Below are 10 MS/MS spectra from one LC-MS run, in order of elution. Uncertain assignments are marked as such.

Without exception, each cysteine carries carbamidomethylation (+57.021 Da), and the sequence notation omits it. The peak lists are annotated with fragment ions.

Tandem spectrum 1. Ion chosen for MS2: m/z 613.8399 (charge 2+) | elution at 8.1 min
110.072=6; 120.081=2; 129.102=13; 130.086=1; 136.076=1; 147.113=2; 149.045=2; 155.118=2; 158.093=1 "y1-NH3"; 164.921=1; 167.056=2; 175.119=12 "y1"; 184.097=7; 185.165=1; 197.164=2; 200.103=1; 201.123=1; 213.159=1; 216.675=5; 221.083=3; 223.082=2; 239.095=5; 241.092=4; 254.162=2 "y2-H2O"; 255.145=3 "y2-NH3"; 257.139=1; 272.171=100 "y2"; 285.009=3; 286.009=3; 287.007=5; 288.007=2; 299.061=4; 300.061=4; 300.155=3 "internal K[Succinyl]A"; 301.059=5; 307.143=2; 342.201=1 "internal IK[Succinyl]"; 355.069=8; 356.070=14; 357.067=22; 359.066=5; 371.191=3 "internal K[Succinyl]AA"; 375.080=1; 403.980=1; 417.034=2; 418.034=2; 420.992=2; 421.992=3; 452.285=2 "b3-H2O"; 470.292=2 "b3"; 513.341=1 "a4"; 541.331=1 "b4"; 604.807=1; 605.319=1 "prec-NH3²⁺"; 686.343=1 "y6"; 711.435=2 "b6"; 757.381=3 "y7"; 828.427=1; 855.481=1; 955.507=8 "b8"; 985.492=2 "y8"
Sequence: KIK[Succinyl]AAVEDPR
Confidence: good, 95%
Next best: K[Succinyl]IKAAVEDPR, speculative, 5%
The fragments leave the site open.

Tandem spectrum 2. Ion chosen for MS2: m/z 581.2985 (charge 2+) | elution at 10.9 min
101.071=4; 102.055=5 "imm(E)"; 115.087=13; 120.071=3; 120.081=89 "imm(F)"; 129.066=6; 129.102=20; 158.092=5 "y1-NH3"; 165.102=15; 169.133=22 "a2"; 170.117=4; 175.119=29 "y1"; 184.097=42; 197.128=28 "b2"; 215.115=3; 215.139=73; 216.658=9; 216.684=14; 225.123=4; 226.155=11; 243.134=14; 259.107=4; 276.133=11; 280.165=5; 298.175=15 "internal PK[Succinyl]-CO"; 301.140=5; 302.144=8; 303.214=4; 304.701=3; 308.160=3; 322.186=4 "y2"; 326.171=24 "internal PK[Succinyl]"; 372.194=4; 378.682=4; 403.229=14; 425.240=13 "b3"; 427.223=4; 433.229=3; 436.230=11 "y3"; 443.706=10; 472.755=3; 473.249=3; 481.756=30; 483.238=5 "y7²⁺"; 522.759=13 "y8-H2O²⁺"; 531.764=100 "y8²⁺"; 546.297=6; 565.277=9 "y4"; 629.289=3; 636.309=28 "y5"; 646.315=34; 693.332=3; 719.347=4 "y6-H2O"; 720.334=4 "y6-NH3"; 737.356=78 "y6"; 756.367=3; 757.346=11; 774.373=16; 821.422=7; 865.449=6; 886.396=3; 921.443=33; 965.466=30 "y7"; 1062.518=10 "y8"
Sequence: VPK[Succinyl]TAENFR
Confidence: firm, 99%

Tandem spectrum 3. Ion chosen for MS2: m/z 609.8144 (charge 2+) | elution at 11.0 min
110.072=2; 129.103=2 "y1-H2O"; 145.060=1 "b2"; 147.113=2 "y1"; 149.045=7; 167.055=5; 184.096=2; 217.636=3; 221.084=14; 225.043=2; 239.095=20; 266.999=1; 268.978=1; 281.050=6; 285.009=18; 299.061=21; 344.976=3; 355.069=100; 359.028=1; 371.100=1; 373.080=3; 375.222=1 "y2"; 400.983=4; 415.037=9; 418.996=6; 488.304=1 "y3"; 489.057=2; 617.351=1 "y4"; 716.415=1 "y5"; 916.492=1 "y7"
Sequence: GSGTAEVELK[Succinyl]K
Confidence: good, 90%

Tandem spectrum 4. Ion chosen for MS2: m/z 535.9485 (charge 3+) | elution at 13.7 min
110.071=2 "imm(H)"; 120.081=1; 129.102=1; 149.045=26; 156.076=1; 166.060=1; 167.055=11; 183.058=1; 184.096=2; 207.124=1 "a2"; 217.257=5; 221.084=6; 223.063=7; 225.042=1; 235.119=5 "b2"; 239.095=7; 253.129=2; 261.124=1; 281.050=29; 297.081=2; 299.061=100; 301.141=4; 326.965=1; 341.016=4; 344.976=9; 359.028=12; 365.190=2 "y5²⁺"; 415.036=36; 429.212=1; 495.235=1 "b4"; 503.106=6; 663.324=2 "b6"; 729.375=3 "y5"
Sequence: PHPYPALTPEQKK[Succinyl]
Confidence: tentative, 45%
Next best: PHPYPALTPEQK[Succinyl]K, tentative, 45%
The fragments leave the site open.

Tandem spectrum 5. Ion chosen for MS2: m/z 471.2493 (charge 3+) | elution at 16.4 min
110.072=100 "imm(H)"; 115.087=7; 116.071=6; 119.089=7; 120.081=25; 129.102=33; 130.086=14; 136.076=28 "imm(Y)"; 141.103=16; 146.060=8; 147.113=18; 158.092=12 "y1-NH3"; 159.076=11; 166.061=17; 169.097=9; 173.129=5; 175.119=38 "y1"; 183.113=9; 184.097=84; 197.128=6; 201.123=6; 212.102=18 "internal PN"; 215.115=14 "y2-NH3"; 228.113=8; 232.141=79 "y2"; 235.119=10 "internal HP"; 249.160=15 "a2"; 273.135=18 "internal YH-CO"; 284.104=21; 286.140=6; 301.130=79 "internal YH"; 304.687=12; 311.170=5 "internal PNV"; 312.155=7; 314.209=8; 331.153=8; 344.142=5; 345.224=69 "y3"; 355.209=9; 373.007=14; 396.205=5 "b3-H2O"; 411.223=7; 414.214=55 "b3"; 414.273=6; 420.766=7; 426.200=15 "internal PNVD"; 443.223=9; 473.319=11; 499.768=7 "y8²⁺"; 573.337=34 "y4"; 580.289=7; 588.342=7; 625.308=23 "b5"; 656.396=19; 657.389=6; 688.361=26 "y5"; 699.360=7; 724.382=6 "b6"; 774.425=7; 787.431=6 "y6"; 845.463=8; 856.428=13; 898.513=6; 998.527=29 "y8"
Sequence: IYHPNVDK[Succinyl]LGR
Confidence: firm, 99%

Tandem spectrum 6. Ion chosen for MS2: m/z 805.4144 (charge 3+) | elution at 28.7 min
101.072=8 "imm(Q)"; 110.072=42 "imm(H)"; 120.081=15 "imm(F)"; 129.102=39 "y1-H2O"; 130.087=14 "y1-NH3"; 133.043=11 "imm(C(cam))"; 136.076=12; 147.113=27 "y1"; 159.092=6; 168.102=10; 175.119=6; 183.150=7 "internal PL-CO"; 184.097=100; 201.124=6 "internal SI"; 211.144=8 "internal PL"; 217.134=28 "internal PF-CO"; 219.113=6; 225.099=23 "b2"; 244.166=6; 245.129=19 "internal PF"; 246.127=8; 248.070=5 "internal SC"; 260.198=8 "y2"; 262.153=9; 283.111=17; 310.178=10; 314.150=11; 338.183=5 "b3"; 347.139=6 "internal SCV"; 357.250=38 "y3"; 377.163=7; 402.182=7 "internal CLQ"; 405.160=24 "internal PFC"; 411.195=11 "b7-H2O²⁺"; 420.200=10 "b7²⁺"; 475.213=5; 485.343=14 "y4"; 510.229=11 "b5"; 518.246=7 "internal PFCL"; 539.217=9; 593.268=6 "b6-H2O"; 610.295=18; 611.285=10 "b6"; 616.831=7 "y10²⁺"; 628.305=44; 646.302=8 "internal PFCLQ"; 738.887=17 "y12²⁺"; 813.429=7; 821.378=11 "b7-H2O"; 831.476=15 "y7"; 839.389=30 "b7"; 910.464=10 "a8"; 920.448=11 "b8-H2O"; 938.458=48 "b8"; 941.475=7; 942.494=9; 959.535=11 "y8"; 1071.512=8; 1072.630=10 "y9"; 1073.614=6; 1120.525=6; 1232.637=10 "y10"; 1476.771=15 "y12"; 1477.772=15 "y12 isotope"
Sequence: HSIGDTK[Succinyl]VPFCLQSCVKPLK
Confidence: firm, 99%

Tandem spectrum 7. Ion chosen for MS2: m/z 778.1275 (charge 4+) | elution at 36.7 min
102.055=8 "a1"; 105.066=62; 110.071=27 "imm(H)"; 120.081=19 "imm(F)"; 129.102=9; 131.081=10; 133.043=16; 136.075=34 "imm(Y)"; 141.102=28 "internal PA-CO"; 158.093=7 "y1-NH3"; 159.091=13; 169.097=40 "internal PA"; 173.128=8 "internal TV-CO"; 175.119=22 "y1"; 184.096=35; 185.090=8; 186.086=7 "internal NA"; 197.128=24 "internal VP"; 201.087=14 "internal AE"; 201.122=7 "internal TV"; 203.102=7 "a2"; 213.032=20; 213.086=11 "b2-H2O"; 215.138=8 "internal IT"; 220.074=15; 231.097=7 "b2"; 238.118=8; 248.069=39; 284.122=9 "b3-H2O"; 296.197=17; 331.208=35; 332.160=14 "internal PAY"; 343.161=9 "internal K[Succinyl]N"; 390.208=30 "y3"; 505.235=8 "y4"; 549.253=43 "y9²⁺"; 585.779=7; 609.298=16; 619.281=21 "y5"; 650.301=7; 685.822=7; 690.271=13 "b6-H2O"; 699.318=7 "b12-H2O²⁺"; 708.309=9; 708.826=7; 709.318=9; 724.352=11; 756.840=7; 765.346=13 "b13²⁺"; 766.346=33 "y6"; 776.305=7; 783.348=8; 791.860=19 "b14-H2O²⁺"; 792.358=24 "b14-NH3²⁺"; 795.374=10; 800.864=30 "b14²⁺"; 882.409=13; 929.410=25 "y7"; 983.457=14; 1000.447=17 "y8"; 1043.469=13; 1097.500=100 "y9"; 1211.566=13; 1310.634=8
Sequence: ETAENYLGHTAK[Succinyl]NAVITVPAYFNDSQR
Confidence: good, 90%
Probable co-eluting peptide: SCCDYSLHVDITSWYDGVR, charge 3, m/z 778.34; its peaks: b2 248.07, y3 331.21, y5 609.30, y6 795.37, y7 882.41, y8 983.46, y10 1211.57, y11 1310.63

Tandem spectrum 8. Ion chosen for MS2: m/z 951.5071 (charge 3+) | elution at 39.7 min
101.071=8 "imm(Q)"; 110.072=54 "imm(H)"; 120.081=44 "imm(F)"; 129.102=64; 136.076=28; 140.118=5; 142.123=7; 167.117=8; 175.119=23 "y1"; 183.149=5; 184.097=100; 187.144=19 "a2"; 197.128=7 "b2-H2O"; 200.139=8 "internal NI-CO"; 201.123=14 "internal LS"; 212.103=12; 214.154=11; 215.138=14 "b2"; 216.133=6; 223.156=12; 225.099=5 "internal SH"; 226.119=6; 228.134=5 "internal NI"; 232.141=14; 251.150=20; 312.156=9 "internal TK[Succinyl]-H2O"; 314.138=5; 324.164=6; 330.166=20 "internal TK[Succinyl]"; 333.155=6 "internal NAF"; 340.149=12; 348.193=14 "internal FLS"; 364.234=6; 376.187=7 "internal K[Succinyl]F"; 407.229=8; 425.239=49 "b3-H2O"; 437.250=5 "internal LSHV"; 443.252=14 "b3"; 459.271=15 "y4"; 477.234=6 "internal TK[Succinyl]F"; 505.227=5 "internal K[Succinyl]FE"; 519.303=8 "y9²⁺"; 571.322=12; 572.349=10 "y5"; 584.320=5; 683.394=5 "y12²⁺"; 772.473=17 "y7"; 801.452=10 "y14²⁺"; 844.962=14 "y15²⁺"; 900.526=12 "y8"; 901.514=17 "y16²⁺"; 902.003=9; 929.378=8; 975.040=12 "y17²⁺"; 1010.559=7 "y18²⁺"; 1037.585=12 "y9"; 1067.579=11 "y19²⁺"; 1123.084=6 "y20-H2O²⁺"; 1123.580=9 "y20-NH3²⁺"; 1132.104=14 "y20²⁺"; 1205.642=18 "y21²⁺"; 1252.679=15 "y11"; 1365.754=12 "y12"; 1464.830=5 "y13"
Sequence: ITK[Succinyl]FENAFLSHVISQHQSLLGNIR
Confidence: firm, 99%

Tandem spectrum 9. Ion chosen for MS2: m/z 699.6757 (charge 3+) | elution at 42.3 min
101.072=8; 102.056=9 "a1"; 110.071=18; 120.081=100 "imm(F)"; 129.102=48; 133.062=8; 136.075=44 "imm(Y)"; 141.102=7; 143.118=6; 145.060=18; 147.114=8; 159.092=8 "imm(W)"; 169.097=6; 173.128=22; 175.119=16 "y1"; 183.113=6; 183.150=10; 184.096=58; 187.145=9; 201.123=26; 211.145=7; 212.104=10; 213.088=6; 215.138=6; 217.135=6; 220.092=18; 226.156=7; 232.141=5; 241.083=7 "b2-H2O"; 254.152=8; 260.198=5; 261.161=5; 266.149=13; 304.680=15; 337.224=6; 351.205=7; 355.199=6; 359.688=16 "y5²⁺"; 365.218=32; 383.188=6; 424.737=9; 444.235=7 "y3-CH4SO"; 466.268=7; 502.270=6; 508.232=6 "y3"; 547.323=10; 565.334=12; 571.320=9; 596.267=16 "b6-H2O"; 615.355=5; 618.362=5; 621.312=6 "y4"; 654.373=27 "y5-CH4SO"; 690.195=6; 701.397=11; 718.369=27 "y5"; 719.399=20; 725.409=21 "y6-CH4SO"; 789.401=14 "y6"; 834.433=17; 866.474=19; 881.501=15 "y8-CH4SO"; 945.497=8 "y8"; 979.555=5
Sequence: EEGLNAFYK[Succinyl]GVAPLWM[Oxidation]R
Confidence: good, 90%

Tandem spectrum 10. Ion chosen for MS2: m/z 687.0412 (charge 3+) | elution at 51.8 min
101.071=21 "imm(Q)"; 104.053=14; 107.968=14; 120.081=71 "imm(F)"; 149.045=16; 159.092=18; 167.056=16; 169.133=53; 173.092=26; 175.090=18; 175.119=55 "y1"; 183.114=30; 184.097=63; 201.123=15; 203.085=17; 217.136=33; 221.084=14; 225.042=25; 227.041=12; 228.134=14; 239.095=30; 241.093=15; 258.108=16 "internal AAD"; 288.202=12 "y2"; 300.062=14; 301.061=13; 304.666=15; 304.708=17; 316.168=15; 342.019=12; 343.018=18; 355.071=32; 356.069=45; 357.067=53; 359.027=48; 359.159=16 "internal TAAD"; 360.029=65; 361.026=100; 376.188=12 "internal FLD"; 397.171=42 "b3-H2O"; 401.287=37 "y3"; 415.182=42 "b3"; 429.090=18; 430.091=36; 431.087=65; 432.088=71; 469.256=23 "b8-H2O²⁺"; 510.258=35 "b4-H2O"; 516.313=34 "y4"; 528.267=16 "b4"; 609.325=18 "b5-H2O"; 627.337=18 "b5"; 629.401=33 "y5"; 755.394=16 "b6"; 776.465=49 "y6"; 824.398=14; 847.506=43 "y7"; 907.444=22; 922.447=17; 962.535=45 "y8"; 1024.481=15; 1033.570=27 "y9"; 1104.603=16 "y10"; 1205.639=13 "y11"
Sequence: EGK[Succinyl]IVQVTAADAFLDLIR
Confidence: firm, 99%

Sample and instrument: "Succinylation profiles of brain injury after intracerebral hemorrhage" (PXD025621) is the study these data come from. Biological source: Mus musculus. Sample details: strain: C57BL/6; material: brain tissue; treatment: sham (saline injection); time: 3 days after surgery; extract: succinyllysine-enriched peptides. Digest: trypsin. Precursors were fragmented using HCD; instrument: Q Exactive HF.